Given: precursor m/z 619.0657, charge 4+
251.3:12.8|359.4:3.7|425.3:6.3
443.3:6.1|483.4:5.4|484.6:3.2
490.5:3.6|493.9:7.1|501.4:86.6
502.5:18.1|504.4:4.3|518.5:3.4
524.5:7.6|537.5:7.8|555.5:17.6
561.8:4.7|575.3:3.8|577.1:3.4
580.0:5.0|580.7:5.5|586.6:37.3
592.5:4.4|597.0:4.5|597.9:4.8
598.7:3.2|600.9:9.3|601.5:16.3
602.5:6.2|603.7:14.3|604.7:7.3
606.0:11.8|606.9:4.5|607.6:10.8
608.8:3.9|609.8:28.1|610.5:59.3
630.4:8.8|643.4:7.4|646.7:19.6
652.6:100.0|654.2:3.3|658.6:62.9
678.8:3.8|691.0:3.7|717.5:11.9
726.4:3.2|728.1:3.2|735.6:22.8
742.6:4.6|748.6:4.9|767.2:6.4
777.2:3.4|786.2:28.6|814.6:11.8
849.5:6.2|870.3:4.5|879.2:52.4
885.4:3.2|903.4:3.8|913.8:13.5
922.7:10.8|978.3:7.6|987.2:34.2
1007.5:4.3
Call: VITAHGFKVDNSSLTGESEPQTR
ID confidence: 0.99
Other contenders: none
Mods: none
Monoisotopic mass: 2472.2245 Da
Share of listed intensity explained: 50%
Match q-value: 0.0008
Fragment matches:
  501.4 y4
  251.3 y4^2+
  630.4 y5
  717.5 y6
  903.4 y8
  646.7 y12^2+
  735.6 b14^2+
  786.2 b15^2+
  814.6 b16^2+
  879.2 b17^2+
  586.6 b17^3+
  922.7 b18^2+
  987.2 b19^2+
  658.6 b19^3+
  483.4 y4-H2O
  885.4 y8-H2O
  504.4 b5-H2O
  913.8 b18-H2O^2+
  502.5 y4 iso1

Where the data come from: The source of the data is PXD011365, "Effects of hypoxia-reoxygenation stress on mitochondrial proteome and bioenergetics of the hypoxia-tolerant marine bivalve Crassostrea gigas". The sample is from Magallana gigas. Sample details: material: gill mitochondria. Peptides were produced with trypsin as the protease. MS/MS fragmentation: CID. Expect fragment mass errors of up to 0.5 m/z.